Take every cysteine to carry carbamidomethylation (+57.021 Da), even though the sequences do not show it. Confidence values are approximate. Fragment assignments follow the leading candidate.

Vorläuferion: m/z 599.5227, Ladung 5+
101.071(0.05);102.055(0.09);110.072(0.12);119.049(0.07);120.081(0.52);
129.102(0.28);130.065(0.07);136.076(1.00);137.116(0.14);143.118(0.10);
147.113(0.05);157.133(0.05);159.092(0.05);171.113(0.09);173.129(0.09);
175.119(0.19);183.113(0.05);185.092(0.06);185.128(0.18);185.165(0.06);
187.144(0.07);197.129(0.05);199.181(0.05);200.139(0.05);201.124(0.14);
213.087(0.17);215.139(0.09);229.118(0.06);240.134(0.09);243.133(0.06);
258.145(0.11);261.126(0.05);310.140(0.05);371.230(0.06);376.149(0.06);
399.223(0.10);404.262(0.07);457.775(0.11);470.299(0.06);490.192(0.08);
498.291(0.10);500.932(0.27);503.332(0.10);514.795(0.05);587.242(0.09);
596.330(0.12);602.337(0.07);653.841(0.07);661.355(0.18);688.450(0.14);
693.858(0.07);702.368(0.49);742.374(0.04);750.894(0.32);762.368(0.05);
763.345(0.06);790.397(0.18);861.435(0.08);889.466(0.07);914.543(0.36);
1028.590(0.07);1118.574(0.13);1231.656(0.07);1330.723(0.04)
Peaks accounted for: 102.055 (E immonium), 120.081 (F immonium), 136.076 (Y immonium), 143.118 (a2), 171.113 (b2), 173.129 (internal SL-CO), 175.119 (y1), 183.113 (internal SL-H2O), 185.092 (internal PD-CO), 201.124 (internal SL), 213.087 (internal PD), 215.139 (internal EL-CO), 240.134 (b3-H2O), 243.133 (internal EL), 258.145 (b3), 261.126 (internal YP), 310.140 (internal PPD), 371.230 (b4), 376.149 (internal PDY), 404.262 (y3), 457.775 (y8++), 470.299 (b5), 490.192 (internal PDYN), 500.932 (y13+++), 503.332 (y4), 514.795 (y9++), 587.242 (internal PPDYN), 596.330 (y10++), 653.841 (y11++), 688.450 (y6), 693.858 (y12-NH3++), 702.368 (y12++), 742.374 (y13-NH3++), 750.894 (y13++), 861.435 (b8), 914.543 (y8), 1028.590 (y9), 1118.574 (b10), 1231.656 (b11), 1330.723 (b12)
Possible peptides:
* LGSLVDEFKELVYPPDYNPEGKVTKR (very strong, 99%)
PTMs: none | Formula: C137H213N33O42 | Precursor mass error: +7.5 ppm | Backbone bonds with an ion: 18 of 25 | From protein: X-ray repair cross-complementing protein 6 (XRCC6, P12956) | Location: 518-543 | Organism: Homo sapiens | Residues the ladder does not order: L1-G2, D6-F8, K9-E10, P19-E20, G21-K22, T24-K25

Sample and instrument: The material is from Homo sapiens. Sample conditions: material: breast tumour tissue (FFPE) spiked with super-SILAC mix. Proteolysis: trypsin. Frag. method: HCD.